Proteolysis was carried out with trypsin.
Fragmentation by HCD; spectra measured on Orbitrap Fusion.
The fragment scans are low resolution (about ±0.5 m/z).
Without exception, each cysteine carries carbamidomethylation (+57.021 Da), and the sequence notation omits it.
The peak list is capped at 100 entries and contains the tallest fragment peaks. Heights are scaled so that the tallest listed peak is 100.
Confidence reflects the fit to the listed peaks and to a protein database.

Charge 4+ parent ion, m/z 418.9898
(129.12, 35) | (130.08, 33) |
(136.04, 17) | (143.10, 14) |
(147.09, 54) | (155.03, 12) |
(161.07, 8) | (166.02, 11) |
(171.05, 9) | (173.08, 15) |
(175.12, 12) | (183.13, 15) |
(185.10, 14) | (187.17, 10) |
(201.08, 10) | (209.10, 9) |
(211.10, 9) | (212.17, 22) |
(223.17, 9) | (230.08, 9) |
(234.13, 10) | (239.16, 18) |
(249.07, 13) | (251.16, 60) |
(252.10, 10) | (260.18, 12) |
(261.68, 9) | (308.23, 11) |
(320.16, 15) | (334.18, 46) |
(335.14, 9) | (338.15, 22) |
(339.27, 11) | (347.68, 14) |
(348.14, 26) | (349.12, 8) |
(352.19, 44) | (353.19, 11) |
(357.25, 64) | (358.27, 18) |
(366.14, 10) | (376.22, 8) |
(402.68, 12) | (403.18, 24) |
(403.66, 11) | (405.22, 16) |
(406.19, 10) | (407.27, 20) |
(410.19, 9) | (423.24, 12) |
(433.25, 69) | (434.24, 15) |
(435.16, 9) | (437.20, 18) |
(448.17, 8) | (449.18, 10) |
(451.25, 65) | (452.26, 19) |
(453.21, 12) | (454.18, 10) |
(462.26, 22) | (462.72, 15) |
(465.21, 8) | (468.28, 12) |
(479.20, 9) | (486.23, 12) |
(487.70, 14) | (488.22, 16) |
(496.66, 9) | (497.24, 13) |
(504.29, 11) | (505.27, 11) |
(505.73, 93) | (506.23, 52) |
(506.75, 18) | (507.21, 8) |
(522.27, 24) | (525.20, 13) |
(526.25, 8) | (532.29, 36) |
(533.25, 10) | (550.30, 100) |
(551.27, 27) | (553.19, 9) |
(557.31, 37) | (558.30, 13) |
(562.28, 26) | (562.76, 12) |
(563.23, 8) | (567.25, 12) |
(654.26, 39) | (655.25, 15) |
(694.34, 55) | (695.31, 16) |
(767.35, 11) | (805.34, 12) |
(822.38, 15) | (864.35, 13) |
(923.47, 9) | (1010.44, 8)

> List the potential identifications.
#1 IHTVVISTQHAEPLK | 0.99

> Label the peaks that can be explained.
147.09 = y1, 260.18 = y2, 357.25 = y3, 486.23 = y4, 557.31 = y5, 694.34 = y6, 822.38 = y7, 923.47 = y8, 462.26 = y8++, 1010.44 = y9, 505.73 = y9++, 562.28 = y10++, 251.16 = b2, 352.19 = b3, 451.25 = b4, 550.30 = b5, 129.12 = y1-H2O, 468.28 = y4-H2O, 334.18 = b3-H2O, 433.25 = b4-H2O, 532.29 = b5-H2O, 223.17 = a2, 353.19 = b3 13C, 358.27 = y3 13C, 434.24 = b4-H2O 13C, 452.26 = b4 13C, 533.25 = b5-H2O 13C, 551.27 = b5 13C, 558.30 = y5 13C, 695.31 = y6 13C

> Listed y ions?
y1, y2, y3, y4, y5, y6, y7, y8, y9 and y10.